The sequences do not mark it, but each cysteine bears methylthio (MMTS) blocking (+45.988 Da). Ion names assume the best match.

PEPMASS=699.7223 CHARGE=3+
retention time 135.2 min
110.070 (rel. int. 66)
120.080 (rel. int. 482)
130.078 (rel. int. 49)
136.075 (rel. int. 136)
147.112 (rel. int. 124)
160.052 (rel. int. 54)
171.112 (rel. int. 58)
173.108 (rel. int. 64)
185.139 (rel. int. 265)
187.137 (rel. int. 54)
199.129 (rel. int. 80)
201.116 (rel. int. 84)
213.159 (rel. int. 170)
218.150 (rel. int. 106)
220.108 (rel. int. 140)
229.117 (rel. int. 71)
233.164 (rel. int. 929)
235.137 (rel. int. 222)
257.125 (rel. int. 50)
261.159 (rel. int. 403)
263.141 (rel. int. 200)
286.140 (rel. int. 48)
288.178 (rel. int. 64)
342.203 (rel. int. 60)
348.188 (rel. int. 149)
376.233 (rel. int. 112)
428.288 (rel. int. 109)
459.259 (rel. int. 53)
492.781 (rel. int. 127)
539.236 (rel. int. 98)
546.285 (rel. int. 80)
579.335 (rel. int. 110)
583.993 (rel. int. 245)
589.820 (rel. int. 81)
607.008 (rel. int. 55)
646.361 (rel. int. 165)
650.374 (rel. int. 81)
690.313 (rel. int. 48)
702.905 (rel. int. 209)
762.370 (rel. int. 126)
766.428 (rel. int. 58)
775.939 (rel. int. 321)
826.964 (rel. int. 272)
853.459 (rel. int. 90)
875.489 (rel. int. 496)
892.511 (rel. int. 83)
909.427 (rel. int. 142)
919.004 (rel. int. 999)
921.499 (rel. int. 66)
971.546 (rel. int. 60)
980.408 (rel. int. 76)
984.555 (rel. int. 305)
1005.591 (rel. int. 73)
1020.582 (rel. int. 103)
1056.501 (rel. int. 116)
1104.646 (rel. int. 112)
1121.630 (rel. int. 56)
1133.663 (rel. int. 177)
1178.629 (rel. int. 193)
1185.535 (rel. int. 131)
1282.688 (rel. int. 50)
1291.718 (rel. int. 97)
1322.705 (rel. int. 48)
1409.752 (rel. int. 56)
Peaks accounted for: y1 (147.11), y2 (218.15), y4 (428.29), y6 (646.36), y9 (984.56), y9++ (492.78), y11 (1178.63), y11++ (589.82), y12 (1291.72), y13++ (702.91), y15++ (826.96), y16++ (875.49), y16+++ (583.99), y17++ (919.00), b2 (261.16), b3 (348.19), b5 (546.29), a2 (233.16), internal-IG (171.11), internal-SPT (286.14), internal-PTFL (459.26), imm. H (110.07), imm. F (120.08)
Possible sequences:
1. FISPTFLIGHPQIMSPLAK (0.99)
Elemental formula: C100H157N23O24S
Monoisotopic mass: 2096.1493 Da
Precursor mass error: -2.0 ppm
Bonds covered: 12 of 18
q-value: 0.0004
Source protein: Lysine--tRNA ligase (HPBE_LOCUS15254, A0A3P7ZK18)
Protein positions: 441-459
Organism: Heligmosomoides polygyrus
Neutral mass: 2096.145 Da
Order not shown by the fragments: F1-I2, G9-H10, P11-I13, M14-S15, P16-L17

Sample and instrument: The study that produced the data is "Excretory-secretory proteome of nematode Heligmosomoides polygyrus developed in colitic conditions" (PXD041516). Taxonomy: Heligmosomoides polygyrus bakeri. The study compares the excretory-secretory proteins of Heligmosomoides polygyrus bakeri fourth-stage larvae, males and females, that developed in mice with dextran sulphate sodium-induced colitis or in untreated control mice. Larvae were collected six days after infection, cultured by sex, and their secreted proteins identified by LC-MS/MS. The sample: material: excretory-secretory products; time: L4 stage (6 days post infection). Protein digestion was performed with trypsin. Instrument used: LTQ Orbitrap Elite.